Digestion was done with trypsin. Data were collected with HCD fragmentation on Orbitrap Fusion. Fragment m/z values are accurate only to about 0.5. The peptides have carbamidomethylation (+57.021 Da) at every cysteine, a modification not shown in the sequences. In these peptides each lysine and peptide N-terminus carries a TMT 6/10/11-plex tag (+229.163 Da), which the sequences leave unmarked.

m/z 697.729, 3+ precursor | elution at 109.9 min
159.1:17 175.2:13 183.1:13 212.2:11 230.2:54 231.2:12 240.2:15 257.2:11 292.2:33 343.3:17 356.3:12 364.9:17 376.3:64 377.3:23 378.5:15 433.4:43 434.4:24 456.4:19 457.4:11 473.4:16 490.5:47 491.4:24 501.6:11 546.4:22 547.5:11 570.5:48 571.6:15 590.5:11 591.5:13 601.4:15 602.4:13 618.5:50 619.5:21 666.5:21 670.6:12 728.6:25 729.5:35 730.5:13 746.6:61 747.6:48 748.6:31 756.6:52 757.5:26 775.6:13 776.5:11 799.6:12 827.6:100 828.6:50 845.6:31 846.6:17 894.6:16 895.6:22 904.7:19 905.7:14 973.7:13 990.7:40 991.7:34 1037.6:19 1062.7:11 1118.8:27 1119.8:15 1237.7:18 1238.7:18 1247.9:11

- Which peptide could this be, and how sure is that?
  LLNWAYQQVQQNK
Reliability: 99%

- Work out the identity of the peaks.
  imm. W 159.1 | b1 343.3 | y1 376.3 | y1 isotope 377.3 | b2 456.4 | y2-NH3 473.4 | y2 490.5 | b3 570.5 | b3 isotope 571.6 | y3 618.5 | y3 isotope 619.5 | y4-NH3 729.5 | y4-NH3 isotope 730.5 | y4 746.6 | b4 756.6 | b4 isotope 757.5 | a5 799.6 | b5 827.6 | b5 isotope 828.6 | y5 845.6 | y5 isotope 846.6 | y6 973.7 | b6 990.7 | b7 1118.8 | b7 isotope 1119.8

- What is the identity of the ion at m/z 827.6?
  Identity of m/z 827.6: b5 - the first 5 residues (LLNWA), charge 1+.

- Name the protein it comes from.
  STEAP1 protein (STEAP1, Q9UHE8), residues 192 to 204; number of other genes with the same peptide: 1.

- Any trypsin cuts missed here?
  No site was missed.

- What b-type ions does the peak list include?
  b1, b2, b3, b4, b5, b6 and b7.